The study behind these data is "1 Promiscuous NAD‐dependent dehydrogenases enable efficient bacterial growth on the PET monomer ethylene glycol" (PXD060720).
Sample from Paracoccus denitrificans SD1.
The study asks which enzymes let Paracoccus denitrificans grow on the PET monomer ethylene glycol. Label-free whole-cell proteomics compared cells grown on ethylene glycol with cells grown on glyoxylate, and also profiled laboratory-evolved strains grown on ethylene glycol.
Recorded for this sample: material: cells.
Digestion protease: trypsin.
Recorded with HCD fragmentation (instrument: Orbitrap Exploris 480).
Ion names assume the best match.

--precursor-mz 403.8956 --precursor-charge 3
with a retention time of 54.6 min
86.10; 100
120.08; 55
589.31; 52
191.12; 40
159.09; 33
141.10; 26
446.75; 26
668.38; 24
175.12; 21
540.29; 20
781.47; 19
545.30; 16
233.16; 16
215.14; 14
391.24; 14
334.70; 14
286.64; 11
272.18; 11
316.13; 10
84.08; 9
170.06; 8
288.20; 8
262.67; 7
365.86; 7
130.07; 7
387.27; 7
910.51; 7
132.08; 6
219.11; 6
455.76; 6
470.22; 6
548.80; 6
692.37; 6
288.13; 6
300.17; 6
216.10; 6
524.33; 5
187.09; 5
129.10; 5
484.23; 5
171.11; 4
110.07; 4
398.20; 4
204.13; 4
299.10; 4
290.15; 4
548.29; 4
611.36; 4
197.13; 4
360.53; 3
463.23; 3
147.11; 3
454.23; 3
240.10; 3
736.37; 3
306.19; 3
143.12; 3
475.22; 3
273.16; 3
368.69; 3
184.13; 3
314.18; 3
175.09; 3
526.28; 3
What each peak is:
m/z 175.12: y1 +R
m/z 288.20: y2 +I
m/z 387.27: y3 +V
m/z 524.33: y4 +H
m/z 262.67: y4^2
m/z 611.36: y5 +S
m/z 306.19: y5^2
m/z 668.38: y6 +G
m/z 334.70: y6^2
m/z 781.47: y7 +L
m/z 391.24: y7^2
m/z 910.51: y8 +E
m/z 455.76: y8^2
m/z 548.80: y9^2 +W
m/z 300.17: b2 +IW
m/z 446.75: y8-H2O^2
m/z 540.29: y9-NH3^2
m/z 272.18: a2
m/z 143.12: internal LG-CO
m/z 171.11: internal LG
m/z 288.13: internal WE-CO
m/z 316.13: internal WE
m/z 86.10: L/I immonium
m/z 110.07: H immonium
m/z 159.09: W immonium
Putative IDs:
1) IWELGSHVIR (99%)
Precursor mass error: -1.3 ppm; Bonds covered: 9 of 9; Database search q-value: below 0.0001; Source protein: Transcriptional regulator, IclR family (Pden_4604, A1BAX3); Residues: 66-75; Observed mass: 1208.665 Da; Stretches of unproven order: none